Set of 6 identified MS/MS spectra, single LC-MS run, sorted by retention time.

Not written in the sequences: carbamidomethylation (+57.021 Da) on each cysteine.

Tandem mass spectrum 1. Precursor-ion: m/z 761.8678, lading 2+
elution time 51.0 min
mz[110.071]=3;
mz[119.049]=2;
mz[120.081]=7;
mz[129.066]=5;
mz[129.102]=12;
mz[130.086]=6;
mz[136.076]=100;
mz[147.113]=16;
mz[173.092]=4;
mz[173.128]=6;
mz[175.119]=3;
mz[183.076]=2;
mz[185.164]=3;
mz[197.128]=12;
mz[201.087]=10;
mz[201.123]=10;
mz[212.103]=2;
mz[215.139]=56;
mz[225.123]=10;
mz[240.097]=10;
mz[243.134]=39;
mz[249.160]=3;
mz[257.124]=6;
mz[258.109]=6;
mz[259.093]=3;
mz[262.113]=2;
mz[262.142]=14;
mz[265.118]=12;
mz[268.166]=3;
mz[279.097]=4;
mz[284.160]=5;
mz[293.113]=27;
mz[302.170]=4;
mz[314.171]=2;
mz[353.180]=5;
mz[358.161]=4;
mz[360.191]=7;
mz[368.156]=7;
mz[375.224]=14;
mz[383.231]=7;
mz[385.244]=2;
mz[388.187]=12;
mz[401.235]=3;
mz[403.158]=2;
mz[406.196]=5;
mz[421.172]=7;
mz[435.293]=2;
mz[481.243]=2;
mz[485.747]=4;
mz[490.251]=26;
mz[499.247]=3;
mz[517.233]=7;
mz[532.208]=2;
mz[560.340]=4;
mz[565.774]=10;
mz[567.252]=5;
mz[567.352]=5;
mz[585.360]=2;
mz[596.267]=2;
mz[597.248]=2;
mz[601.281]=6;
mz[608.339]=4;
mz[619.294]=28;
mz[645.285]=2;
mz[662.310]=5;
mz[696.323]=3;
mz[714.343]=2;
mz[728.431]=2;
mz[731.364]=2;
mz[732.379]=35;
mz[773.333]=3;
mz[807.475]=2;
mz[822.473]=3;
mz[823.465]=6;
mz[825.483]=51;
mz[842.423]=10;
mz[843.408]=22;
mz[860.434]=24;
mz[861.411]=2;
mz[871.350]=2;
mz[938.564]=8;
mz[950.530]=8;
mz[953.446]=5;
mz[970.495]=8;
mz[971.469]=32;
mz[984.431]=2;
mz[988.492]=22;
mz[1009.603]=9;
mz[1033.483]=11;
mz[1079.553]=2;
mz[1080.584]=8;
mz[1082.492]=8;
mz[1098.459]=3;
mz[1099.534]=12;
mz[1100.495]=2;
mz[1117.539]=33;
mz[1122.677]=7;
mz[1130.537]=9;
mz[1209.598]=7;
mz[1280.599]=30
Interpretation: ELYEQQLEDLDK, 99%
PTMs: none | Mass error: +0.8 ppm | Explained intensity: 67% | From protein: Structural maintenance of chromosomes protein (SMACR_01999, A0A8S8ZS30) | Taxon: Sordaria macrospora | Measured neutral mass: 1521.721 Da
Identified fragments:
136.076  imm(Y)
215.139  a2
243.134  b2
732.379  y6
1117.539  y9
971.469  y8-NH3
1280.599  y10
619.294  y5
293.113  internal YE
490.251  y4
860.434  y7
988.492  y8
843.408  y7-NH3
147.113  y1
262.142  y2
375.224  y3
265.118  internal YE-CO
1099.534  y9-H2O
388.187  b3-H2O
129.102  y1-H2O
1033.483  b8
225.123  b2-H2O
842.423  y7-H2O
240.097  internal EQ-H2O
421.172  internal YEQ
517.233  b4-H2O
601.281  y5-H2O
257.124  internal QQ
130.086  y1-NH3
258.109  internal EQ
406.196  b3
485.747  y8-H2O^2+
358.161  internal LED
499.247  internal EQQL
645.285  b5-H2O
403.158  internal YEQ-H2O
Apparently also in the isolation window: TVTVLAIPPKGLDAK (2+, m/z 761.96): b2 201.123, b3 302.170, b6 585.360, y7 728.431, y8 825.483, y9 938.564, y10 1009.603

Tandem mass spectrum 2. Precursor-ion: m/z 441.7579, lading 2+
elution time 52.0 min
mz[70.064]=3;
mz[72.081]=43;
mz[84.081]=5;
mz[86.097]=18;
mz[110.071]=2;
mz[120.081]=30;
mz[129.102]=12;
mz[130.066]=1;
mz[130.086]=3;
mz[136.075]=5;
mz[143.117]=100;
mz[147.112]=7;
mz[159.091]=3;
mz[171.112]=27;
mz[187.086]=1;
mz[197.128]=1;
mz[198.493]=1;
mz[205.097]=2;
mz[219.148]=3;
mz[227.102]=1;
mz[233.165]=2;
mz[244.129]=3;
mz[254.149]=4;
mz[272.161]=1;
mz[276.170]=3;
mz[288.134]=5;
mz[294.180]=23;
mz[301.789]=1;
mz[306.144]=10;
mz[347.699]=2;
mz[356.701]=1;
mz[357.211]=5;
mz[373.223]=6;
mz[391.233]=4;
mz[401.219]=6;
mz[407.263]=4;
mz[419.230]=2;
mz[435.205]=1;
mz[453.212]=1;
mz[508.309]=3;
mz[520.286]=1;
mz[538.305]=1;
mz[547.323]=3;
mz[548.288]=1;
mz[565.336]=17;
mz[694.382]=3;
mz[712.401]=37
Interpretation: AVFGTIFK, 99%
PTMs: none | Mass error: +0.2 ppm | Explained intensity: 87% | From protein: Cytochrome P450 55A2 (SMACR_06378, A0A8S8ZM84) | Taxon: Sordaria macrospora | Measured neutral mass: 881.501 Da
Identified fragments:
143.117  a2
72.081  imm(V)
712.401  y6
120.081  imm(F)
171.112  b2
294.180  y2
86.097  imm(L/I)
565.336  y5
129.102  y1-H2O
306.144  internal FGT
147.112  y1
288.134  internal FGT-H2O
84.081  imm(K-NH3)
407.263  y3
254.149  internal GTI-H2O
508.309  y4
276.170  y2-H2O
130.086  y1-NH3
547.323  y5-H2O
694.382  y6-H2O
347.699  y6-H2O^2+
419.230  internal FGTI
205.097  internal FG
272.161  internal GTI
356.701  y6^2+

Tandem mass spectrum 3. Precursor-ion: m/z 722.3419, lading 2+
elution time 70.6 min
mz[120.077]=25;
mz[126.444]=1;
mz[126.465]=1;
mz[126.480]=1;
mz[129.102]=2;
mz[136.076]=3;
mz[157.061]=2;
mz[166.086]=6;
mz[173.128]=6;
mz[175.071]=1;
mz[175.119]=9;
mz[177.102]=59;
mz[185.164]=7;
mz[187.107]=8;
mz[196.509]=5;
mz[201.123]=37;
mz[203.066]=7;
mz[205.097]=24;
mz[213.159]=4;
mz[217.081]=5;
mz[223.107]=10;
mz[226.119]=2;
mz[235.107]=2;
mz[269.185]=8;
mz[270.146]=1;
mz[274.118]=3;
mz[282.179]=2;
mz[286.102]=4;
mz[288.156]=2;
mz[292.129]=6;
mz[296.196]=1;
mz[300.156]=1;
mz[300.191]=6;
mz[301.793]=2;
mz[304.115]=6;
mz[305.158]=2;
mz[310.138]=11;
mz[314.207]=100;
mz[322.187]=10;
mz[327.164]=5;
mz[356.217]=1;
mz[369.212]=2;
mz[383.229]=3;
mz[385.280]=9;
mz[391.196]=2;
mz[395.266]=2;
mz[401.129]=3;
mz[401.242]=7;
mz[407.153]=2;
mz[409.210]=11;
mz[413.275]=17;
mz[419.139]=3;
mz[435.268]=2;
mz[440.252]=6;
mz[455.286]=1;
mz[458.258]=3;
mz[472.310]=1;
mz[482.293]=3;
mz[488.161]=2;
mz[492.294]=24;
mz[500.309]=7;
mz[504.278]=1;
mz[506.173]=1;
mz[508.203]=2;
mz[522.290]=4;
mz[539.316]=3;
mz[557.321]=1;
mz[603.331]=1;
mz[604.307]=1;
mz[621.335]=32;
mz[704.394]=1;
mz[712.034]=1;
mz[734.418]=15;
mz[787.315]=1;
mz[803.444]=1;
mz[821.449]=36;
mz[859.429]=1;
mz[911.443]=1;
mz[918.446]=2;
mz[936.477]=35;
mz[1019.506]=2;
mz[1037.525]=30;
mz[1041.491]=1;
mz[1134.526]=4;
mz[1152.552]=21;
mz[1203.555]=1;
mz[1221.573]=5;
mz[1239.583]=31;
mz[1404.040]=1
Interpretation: GFSDTDSIEGLFR, 99%
PTMs: none | Mass error: +1.0 ppm | Explained intensity: 57% | From protein: Hamartin (SMACR_00891, A0A8S8ZN76) | Taxon: Sordaria macrospora | Measured neutral mass: 1442.669 Da
Identified fragments:
177.102  a2
201.123  internal SI
821.449  y7
936.477  y8
621.335  y5
1239.583  y11
1037.525  y9
492.294  y4
205.097  b2
1152.552  y10
734.418  y6
322.187  y2
175.119  y1
203.066  internal SD
292.129  b3
304.115  internal SDT
173.128  internal SI-CO
217.081  internal DT
1221.573  y11-H2O
286.102  internal SDT-H2O
419.139  internal SDTD
274.118  b3-H2O
305.158  y2-NH3
508.203  b5
1019.506  y9-H2O
407.153  b4
435.268  y3
235.107  internal FS
300.156  internal IEG
175.071  internal SD-CO
604.307  y5-NH3
803.444  y7-H2O

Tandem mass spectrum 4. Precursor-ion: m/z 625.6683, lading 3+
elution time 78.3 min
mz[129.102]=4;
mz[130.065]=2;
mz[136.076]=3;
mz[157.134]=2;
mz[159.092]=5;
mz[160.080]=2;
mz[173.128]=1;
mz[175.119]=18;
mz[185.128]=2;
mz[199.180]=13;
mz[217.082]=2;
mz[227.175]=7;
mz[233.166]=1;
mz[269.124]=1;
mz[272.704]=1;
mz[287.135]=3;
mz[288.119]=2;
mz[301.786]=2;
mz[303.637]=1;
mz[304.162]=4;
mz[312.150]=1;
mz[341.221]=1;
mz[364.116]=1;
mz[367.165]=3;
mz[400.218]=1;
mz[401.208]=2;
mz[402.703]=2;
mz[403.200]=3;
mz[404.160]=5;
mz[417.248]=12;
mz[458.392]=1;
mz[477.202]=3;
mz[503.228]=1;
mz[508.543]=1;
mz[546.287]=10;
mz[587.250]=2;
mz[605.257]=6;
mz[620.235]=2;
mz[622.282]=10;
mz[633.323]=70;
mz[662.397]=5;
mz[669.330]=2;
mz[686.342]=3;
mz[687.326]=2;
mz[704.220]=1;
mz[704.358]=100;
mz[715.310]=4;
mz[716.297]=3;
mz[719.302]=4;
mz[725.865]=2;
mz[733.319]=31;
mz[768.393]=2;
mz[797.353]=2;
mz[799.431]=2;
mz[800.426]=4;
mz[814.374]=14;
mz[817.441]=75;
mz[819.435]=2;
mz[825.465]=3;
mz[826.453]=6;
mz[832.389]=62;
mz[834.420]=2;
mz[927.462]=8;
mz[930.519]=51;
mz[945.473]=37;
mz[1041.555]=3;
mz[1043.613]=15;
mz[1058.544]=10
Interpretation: LSEM(+15.99)QQVILIASEIER, 99%
PTMs: oxidation on M4 | Mass error: +0.6 ppm | Explained intensity: 88% | From protein: Uncharacterized protein (SMACR_04020, A0A8S8ZQE1) | Taxon: Sordaria macrospora | Measured neutral mass: 1873.983 Da
Identified fragments:
704.358  y6
817.441  y7
633.323  y5
832.389  b7
930.519  y8
945.473  b8
733.319  b6
175.119  y1
1043.613  y9
814.374  b7-H2O
199.180  internal IL-CO
417.248  y3
546.287  y4
1058.544  b9
927.462  b8-H2O
227.175  internal IL
605.257  b5
404.160  internal M(+15.99)QQ
304.162  y2
800.426  y7-NH3
715.310  b6-H2O
686.342  y6-H2O
716.297  b6-NH3
287.135  y2-NH3
477.202  b4
185.128  internal IA
587.250  b5-H2O
157.134  internal IA-CO
799.431  y7-H2O
217.082  internal SE
768.393  b7-CH4SO
687.326  y6-NH3
288.119  internal ASE
503.228  internal M(+15.99)QQV
400.218  y3-NH3
341.221  internal QVI
364.116  internal SEM(+15.99)
173.128  a2

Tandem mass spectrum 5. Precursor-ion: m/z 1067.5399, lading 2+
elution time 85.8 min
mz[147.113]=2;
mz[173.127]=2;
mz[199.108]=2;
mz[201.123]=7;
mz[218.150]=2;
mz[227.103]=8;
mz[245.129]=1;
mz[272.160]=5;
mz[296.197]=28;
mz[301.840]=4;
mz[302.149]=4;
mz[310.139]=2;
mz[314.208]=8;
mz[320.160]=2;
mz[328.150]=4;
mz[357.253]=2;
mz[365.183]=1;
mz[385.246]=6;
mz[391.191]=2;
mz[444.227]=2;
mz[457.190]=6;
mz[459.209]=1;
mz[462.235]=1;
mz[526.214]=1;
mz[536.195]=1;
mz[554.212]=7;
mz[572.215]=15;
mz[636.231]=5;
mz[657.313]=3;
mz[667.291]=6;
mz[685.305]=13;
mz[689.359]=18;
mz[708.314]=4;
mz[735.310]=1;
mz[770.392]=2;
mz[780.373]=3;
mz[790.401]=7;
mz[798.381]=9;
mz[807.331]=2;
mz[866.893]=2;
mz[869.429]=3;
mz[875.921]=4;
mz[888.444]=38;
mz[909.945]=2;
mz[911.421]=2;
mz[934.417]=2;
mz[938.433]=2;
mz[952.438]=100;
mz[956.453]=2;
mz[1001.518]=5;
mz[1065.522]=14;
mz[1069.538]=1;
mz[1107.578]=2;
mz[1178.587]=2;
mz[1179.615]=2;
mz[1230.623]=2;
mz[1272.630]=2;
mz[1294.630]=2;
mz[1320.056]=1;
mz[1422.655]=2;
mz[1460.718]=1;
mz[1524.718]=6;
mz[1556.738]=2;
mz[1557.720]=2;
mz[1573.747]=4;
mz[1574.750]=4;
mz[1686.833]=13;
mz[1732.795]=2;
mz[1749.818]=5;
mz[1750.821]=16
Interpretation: LSLAPETEDLIPFEM(+15.99)DVAK, 99%
PTMs: oxidation on M15 | Mass error: +4.7 ppm | Explained intensity: 65% | From protein: 20beta-hydroxysteroid dehydrogenase (SMACR_07804, A0A8S8ZKZ8) | Taxon: Sordaria macrospora | Measured neutral mass: 2133.065 Da
Identified fragments:
952.438  y8
888.444  y8-CH4SO
296.197  b3-H2O
572.215  internal PETED
1065.522  y9
685.305  internal PETEDL
314.208  b3
227.103  internal PE
201.123  b2
385.246  b4
457.190  internal PETE
272.160  internal SLA
636.231  internal PFEM(+15.99)D
1749.818  y15
708.314  y6
328.150  internal PET
218.150  y2
199.108  internal PE-CO
1732.795  y15-NH3
1422.655  y12
310.139  internal PET-H2O
147.113  y1
934.417  y8-H2O
938.433  b9-H2O
956.453  b9
173.127  a2
866.893  y15-NH3^2+
1069.538  b10
459.209  internal TEDL
245.129  internal PF

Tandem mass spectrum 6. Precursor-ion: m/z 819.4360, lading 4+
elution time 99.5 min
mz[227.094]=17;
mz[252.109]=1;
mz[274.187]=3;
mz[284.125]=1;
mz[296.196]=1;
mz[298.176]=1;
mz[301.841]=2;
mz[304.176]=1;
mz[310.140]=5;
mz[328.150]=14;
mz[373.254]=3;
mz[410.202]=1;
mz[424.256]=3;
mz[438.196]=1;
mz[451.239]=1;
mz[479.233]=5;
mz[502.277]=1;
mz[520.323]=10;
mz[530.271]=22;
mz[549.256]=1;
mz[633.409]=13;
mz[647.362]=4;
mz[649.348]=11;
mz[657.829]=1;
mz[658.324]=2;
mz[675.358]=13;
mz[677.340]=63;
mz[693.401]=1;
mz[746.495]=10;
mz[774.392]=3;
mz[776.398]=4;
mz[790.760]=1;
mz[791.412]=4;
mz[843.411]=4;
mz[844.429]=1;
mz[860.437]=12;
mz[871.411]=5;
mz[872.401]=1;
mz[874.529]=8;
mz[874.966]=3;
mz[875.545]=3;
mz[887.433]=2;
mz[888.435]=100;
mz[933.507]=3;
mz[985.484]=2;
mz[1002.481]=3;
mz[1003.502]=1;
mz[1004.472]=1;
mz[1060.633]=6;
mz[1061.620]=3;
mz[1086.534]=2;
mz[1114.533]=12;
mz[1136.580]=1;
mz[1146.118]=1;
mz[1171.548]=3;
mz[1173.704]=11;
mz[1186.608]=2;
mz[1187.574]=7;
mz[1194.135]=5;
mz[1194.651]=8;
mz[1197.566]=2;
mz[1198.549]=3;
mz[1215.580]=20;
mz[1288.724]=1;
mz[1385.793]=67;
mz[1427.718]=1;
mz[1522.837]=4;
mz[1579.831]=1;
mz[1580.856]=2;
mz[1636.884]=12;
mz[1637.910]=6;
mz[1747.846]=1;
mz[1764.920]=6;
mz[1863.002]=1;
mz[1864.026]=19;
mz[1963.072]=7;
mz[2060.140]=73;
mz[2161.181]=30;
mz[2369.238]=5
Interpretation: RFPEFPNPETPVVQGGHPDLWQILFVVR, 99%
PTMs: none | Mass error: +1.9 ppm | Explained intensity: 82% | From protein: beta-glucosidase (SMACR_03290, A0A8S9A298) | Taxon: Sordaria macrospora | Measured neutral mass: 3273.715 Da
Identified fragments:
888.435  b7
2060.140  y18
1385.793  y11
677.340  b5
2161.181  y19
530.271  b4
1215.580  b10
1864.026  y16
328.150  internal PET
633.409  y5
860.437  a7
1114.533  b9
1636.884  y14
1173.704  y9
649.348  a5
746.495  y6
520.323  y4
1187.574  a10
1963.072  y17
1060.633  y8
310.140  internal PET-H2O
2369.238  y21-H2O
1194.135  y21^2+
871.411  b7-NH3
1522.837  y12
774.392  b6
274.187  y2
424.256  internal PVVQ
373.254  y3
1198.549  b10-NH3
1197.566  b10-H2O
1086.534  a9
985.484  b8
1288.724  y10
298.176  internal TPV
438.196  internal PNPE
549.256  b9-NH3^2+
304.176  b2
502.277  a4
296.196  internal PVV
693.401  y11^2+
252.109  internal GGH

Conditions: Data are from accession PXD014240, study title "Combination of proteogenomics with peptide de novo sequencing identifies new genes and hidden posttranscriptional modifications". The sample was taken from Sordaria macrospora. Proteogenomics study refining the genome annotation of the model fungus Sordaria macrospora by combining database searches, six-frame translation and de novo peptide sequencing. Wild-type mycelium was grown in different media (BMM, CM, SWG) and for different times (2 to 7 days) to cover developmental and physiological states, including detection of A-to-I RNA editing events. Experimental condition: strain: R19027 (wild type); genotype: wild type; genome: PRJNA391581; material: mycelium; time: 7 days; medium: BMM liquid medium; method: trypsin digestion, pH 8. Digestion protease: trypsin.